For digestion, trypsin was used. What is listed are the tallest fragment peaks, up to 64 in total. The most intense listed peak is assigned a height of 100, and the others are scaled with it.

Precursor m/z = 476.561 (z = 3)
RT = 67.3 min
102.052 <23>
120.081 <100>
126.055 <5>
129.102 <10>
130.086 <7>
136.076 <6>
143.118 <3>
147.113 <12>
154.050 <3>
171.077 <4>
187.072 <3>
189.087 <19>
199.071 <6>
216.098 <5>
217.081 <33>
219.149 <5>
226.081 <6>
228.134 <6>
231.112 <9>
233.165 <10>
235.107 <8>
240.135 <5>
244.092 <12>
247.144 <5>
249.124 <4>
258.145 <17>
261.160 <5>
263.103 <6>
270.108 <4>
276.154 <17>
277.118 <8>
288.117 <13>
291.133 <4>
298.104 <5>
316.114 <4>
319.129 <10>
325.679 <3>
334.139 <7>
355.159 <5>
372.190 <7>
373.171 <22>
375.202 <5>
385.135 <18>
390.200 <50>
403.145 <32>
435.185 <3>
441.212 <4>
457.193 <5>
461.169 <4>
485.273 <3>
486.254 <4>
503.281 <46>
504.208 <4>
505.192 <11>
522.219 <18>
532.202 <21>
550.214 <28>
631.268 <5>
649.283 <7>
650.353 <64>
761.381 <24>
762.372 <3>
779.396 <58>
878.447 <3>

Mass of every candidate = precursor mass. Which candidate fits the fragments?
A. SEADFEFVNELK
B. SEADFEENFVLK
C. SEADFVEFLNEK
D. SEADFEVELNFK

Answer: C, SEADFVEFLNEK.

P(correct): 99%
Peak assignments:
ion	m/z
y1	147.11
y2	276.15
y3	390.20
y4	503.28
y5	650.35
y5^2	325.68
y6	779.40
y7	878.45
b2	217.08
b3	288.12
b4	403.15
b5	550.21
b6	649.28
y1-18	129.10
y1-17	130.09
y2-18	258.15
y3-18	372.19
y3-17	373.17
y4-18	485.27
y4-17	486.25
y6-18	761.38
y6-17	762.37
b2-18	199.07
b3-18	270.11
b4-18	385.14
b5-18	532.20
b6-18	631.27
a2	189.09
a5	522.22
internal AD	187.07
internal NE-28	216.10
internal FV-28	219.15
internal NE-18	226.08
internal LN	228.13
internal FL-28	233.17
internal DF-28	235.11
internal NE	244.09
internal FV	247.14
internal EF-28	249.12
internal FL	261.16
internal DF	263.10
internal EF	277.12
internal EAD-18	298.10
internal EAD	316.11
internal ADF	334.14
internal FLN	375.20
immonium F	120.08